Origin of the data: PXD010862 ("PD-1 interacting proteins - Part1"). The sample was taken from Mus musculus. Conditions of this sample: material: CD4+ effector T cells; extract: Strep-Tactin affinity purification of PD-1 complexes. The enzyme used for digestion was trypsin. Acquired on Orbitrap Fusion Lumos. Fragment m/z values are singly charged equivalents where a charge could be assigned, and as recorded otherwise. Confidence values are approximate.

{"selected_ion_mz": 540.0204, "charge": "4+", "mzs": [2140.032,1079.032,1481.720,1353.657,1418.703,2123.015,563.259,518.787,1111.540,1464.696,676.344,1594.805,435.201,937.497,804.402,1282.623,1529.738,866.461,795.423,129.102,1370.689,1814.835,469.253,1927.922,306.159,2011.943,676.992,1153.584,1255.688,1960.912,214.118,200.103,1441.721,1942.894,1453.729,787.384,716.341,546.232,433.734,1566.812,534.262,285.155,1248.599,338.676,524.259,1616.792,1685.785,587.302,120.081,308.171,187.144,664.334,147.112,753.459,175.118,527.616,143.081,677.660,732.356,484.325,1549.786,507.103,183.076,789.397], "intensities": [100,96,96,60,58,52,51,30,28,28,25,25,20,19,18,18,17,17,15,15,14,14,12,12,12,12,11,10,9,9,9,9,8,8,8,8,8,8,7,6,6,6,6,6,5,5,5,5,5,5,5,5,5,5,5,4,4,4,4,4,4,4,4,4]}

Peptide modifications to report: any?
None to report.

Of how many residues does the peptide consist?
Peptide length = 18 residues.

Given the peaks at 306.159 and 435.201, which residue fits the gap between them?
Delta = 129.042; match: glutamate (E) (residue mass 129.043).

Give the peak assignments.
y1 (175.118); y2 (306.159); y3 (435.201); y4 (563.259); y5 (676.344); y5²⁺ (338.676); y6 (804.402); y11 (1370.689); y12 (1441.721); y13³⁺ (524.259); y14 (1685.785); y15 (1814.835); y16 (1927.922); y17³⁺ (676.992); b5 (587.302); b6 (716.341); b7 (787.384); b10 (1153.584); b11 (1282.623); b12 (1353.657); b13 (1481.720); b14 (1594.805); y4-NH3 (546.232); y17-NH3 (2011.943); b13-NH3 (1464.696); b13-H2O²⁺ (732.356); b14-NH3²⁺ (789.397); a13 (1453.729); a14 (1566.812); prec²⁺ (1079.032); int(AQ) (200.103)

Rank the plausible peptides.
KTLEDEAKTHEAQIQEMR
Confidence: 99%